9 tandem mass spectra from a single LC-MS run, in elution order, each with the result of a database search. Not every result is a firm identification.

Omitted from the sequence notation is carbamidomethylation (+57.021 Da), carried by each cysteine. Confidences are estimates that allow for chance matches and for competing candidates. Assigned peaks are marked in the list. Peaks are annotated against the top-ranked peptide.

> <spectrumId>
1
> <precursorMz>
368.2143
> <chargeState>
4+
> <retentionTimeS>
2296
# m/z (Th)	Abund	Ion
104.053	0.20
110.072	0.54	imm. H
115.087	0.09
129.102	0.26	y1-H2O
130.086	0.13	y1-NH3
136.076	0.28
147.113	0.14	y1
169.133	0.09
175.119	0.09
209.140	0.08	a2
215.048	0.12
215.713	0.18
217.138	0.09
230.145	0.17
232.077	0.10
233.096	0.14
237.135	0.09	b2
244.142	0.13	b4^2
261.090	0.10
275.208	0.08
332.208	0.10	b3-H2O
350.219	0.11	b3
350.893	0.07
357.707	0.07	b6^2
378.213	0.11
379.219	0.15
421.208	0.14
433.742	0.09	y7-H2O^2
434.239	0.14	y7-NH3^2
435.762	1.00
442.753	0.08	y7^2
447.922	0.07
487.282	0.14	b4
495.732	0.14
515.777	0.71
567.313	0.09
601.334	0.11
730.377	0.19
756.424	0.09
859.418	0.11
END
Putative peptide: HVLHVQLNRPEK
How sure: confident
Neutral mass: 1468.828 Da

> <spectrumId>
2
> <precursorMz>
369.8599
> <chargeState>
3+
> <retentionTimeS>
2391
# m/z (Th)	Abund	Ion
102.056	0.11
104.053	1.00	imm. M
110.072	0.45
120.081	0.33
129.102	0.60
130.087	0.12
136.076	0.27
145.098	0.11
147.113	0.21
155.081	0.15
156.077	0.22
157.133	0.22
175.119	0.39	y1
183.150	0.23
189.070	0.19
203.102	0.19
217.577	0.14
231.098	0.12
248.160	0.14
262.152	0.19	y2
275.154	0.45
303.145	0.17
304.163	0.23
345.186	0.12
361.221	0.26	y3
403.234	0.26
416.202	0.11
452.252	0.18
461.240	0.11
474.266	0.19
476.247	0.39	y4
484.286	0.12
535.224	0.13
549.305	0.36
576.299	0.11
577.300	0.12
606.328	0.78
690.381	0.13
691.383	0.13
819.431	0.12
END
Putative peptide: IKQMMDVSR
How sure: confident
Neutral mass: 1106.558 Da

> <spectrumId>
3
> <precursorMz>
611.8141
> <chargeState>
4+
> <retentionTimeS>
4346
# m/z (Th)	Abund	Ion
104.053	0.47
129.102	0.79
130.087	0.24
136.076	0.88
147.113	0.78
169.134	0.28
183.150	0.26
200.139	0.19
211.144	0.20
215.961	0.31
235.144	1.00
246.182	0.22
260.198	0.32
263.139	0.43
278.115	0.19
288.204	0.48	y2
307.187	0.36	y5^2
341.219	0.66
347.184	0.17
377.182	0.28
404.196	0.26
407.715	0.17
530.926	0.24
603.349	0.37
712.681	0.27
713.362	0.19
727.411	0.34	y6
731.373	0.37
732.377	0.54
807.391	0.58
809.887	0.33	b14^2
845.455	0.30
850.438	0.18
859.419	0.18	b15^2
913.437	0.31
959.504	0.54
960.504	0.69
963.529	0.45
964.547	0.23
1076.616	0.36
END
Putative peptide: CSEHHISIQKPSDVVNPLDLR
How sure: tentative
Neutral mass: 2443.227 Da

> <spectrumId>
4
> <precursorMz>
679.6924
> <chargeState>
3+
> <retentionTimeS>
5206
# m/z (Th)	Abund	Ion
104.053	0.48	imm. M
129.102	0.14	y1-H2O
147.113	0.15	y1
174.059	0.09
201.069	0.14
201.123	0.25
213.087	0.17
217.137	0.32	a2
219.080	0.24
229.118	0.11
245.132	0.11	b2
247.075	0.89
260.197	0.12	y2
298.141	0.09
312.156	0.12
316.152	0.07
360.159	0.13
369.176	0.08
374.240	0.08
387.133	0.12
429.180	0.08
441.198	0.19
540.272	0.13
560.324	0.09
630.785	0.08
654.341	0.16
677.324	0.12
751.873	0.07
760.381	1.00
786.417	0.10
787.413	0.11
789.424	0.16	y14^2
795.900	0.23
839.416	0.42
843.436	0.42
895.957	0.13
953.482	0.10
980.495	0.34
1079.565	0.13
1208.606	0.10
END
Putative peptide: MLSQPLKDSDAEVYSIIK
How sure: tentative
Neutral mass: 2036.055 Da
Looks chimeric with: MDISAPDVEVHGPEWNLK, charge 3, m/z 679.66; its peaks: 247.075: b2, 360.159: b3, 374.240: y3, 786.417: y6, 843.436: y7, 980.495: y8, 1079.565: y9, 1208.606: y10

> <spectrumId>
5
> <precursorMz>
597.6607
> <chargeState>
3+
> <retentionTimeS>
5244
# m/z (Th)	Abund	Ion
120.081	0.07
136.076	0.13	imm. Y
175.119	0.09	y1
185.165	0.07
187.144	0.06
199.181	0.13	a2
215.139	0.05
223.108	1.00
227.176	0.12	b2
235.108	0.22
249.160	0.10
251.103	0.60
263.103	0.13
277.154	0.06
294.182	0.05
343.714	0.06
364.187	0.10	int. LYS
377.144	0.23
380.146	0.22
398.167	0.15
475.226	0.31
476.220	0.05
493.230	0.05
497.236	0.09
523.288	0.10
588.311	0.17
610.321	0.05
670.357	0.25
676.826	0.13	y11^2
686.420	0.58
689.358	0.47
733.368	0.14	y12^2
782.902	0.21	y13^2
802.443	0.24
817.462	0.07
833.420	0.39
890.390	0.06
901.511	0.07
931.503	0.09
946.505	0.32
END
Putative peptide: LLVLYSGEDDELLRR
How sure: fairly confident
Neutral mass: 1789.960 Da

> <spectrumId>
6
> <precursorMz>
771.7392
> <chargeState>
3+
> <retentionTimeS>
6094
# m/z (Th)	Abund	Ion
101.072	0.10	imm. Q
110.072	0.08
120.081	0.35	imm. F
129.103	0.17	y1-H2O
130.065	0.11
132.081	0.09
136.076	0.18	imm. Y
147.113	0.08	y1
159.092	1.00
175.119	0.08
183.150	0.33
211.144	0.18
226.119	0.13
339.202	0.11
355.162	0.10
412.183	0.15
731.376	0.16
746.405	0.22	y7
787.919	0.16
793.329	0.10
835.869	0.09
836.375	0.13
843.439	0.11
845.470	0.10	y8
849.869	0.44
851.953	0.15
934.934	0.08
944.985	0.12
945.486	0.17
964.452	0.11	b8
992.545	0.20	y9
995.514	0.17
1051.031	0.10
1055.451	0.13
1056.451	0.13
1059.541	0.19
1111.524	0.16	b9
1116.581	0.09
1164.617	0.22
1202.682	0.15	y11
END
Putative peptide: KLGVENCYFPIFVSQAALEK
How sure: fairly confident
Neutral mass: 2312.196 Da

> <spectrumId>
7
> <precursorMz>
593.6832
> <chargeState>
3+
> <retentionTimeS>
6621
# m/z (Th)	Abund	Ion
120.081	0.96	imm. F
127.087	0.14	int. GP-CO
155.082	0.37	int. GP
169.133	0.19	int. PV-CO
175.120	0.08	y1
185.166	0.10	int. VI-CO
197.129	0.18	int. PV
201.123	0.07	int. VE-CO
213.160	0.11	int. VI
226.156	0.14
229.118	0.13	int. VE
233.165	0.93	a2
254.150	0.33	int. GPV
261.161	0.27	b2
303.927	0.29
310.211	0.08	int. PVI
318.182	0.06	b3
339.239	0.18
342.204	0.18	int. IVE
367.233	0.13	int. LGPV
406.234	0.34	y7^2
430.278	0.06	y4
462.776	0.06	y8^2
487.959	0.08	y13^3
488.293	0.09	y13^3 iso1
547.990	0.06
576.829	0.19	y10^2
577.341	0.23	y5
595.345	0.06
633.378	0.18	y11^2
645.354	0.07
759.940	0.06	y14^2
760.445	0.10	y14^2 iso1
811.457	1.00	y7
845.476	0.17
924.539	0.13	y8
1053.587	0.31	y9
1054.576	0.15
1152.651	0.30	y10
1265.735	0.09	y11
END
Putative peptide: FLGPVIVEIPHFAALR
How sure: confident
Neutral mass: 1778.028 Da

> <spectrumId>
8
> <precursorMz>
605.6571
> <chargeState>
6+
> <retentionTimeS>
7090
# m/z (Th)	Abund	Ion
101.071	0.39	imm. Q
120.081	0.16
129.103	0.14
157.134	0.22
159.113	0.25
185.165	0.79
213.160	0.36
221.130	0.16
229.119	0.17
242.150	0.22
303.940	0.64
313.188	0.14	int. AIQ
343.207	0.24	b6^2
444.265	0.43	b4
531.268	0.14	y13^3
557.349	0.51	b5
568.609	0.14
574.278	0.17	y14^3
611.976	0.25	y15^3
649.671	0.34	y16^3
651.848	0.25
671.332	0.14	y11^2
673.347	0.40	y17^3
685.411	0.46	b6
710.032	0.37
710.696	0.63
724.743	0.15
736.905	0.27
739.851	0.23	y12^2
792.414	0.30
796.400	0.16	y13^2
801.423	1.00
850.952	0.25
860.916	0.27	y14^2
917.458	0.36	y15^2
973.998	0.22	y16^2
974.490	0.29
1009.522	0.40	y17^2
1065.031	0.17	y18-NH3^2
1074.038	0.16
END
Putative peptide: KMALIQLGSVEEAIQALIELHNHDLGENHHLR
How sure: fairly confident
Neutral mass: 3627.899 Da

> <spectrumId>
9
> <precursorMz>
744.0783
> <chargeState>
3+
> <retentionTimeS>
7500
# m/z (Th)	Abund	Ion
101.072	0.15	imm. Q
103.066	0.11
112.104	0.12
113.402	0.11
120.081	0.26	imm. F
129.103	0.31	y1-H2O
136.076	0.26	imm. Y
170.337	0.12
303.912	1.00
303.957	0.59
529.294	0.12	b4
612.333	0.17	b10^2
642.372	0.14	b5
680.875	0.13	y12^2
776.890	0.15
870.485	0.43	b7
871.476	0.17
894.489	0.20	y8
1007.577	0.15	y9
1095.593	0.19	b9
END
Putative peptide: RFPQLLDPQQLAAEILSYK
How sure: fairly confident
Neutral mass: 2229.213 Da

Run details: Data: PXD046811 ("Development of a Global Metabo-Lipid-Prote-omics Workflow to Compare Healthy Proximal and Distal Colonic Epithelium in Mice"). The biological material was derived from Mus musculus. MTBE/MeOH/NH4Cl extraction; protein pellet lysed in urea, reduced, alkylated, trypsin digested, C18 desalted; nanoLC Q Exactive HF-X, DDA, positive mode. Recorded for this sample: genotype: wild type; health: healthy. Peptides were generated by digestion with trypsin. MS instrument: Q Exactive HF-X | fragmentation: HCD.